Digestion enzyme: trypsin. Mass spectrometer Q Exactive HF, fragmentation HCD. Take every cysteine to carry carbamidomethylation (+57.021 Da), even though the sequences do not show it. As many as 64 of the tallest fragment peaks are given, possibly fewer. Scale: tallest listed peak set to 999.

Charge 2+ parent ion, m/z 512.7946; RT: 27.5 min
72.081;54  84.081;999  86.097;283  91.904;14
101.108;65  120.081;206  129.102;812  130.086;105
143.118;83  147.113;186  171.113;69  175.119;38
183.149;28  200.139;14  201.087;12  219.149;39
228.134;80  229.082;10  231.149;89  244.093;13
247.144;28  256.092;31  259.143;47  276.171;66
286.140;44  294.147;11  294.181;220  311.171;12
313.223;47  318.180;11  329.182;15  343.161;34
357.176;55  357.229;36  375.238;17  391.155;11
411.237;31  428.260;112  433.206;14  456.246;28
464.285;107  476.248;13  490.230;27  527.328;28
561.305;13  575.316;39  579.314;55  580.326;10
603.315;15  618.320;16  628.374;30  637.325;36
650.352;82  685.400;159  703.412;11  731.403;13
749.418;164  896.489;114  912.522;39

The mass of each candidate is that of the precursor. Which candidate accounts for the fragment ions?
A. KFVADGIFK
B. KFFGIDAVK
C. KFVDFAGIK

Answer: A, KFVADGIFK. Count of matched b and y ions: 12 for A, 4 for B and 7 for C.

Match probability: 99%
Ion assignments: y1 at 147.11, y2 at 294.18, y4 at 464.29, y5 at 579.31, y6 at 650.35, y7 at 749.42, y8 at 896.49, b2 at 276.17, b3 at 375.24, b5 at 561.31, b6 at 618.32, b7 at 731.40, y1-H2O at 129.10, y1-NH3 at 130.09, b2-NH3 at 259.14, b3-H2O at 357.23, a1 at 101.11, a7 at 703.41, internal ADG at 244.09, internal VAD at 286.14, internal FVA at 318.18, internal VADG at 343.16, internal ADGI at 357.18, internal FVAD at 433.21, imm(V) at 72.08, imm(K-NH3) at 84.08, imm(L/I) at 86.10, imm(F) at 120.08